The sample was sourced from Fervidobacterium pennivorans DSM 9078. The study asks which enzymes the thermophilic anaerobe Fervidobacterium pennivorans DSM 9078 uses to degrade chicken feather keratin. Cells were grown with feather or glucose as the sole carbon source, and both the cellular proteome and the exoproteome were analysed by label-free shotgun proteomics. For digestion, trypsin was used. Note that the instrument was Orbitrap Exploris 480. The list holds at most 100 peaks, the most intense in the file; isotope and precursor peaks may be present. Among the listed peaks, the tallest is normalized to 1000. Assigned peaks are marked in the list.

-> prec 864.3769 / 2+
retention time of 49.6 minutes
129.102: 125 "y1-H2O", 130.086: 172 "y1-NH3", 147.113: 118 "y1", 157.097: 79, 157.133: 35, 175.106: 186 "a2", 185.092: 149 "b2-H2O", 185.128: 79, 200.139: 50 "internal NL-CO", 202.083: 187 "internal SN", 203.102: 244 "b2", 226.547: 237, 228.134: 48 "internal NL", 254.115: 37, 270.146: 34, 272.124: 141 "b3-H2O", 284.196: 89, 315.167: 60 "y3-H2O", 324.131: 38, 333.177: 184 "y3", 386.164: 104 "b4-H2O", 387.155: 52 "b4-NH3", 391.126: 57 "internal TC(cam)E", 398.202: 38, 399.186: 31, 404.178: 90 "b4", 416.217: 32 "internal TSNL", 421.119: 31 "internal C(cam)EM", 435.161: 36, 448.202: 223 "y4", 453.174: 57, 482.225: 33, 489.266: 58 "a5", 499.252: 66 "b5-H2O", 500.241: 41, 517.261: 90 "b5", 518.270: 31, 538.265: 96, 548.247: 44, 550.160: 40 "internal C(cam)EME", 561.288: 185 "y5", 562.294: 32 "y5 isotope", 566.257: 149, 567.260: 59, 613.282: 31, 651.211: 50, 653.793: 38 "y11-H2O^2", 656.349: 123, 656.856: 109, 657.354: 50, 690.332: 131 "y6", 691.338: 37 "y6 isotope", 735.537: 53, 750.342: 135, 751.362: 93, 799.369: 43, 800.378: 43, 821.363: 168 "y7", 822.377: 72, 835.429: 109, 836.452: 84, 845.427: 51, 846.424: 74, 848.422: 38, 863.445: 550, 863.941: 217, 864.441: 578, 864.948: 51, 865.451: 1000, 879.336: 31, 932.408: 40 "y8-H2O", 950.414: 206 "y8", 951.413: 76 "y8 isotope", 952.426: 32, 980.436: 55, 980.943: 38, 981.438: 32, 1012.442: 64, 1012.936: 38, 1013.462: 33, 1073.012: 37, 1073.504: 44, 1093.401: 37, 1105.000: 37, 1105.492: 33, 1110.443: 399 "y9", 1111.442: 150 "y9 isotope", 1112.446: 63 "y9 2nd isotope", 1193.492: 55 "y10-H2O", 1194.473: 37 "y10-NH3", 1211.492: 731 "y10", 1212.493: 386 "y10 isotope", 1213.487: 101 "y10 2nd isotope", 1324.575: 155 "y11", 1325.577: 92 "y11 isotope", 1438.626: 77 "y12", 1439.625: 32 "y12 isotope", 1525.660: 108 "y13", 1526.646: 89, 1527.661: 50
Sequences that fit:
1. TTSNLTC(cam)EMEIDGEK: 0.99
Mods: carbamidomethylation on C7
Molecular formula: C68H114N18O30S2
Precursor error: +0.2 ppm
Intensity explained: 52%
Cleavages seen: 12 of 14
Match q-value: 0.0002
From protein: Oligoendopeptidase, pepF/M3 family (Ferpe_1906, H9UEL2)
Protein's organism: Fervidobacterium pennivorans
Stretches of unproven order: G13-E14